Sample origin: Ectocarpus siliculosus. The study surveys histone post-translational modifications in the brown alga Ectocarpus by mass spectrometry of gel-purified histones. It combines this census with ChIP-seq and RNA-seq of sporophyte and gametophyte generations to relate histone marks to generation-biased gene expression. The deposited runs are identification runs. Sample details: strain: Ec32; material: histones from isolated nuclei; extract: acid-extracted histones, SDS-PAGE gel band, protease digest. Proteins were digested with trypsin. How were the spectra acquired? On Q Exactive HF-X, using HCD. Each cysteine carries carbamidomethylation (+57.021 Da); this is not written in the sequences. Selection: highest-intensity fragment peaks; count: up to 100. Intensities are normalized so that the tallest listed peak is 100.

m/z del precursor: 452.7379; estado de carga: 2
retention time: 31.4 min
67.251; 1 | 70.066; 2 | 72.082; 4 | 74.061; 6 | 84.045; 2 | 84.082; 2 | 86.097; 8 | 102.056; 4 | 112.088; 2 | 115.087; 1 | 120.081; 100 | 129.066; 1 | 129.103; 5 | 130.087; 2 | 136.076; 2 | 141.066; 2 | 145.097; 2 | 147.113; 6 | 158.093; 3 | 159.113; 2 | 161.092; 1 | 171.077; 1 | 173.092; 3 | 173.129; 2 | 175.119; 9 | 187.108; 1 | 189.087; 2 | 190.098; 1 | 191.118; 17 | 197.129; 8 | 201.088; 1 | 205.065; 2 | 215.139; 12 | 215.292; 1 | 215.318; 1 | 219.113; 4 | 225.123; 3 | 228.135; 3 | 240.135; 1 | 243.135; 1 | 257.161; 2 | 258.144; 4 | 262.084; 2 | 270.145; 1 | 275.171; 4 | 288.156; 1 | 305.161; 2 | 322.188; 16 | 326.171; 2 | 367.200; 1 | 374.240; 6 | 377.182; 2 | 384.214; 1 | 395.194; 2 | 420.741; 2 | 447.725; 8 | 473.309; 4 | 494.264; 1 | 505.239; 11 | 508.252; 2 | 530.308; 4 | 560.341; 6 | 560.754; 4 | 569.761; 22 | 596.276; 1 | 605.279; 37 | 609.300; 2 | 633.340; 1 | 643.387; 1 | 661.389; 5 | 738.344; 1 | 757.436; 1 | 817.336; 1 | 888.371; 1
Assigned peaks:
175.12  y1+
530.31  y5+
643.39  y6+
757.44  y8+
205.07  b2+
262.08  b3+
158.09  y1-NH3+
141.07  b2-CH4SO+
420.74  p-CH4SO++
86.10  imm L/I
112.09  imm R-NH3
Top hit: M[+15.9949]GGLGANLR
Confidence in the match: 90%
Monoisotopic mass: 903.4596 Da | Mass error: +1.8 ppm | Backbone bonds with an ion: 5 of 8 | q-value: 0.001 | From protein: RNA helicase (Esi_0104_0010, D7FGZ5) | Location: 66-74 | Taxon: Ectocarpus siliculosus | Measured neutral mass: 903.461 Da | Stretches of unproven order: G5-L8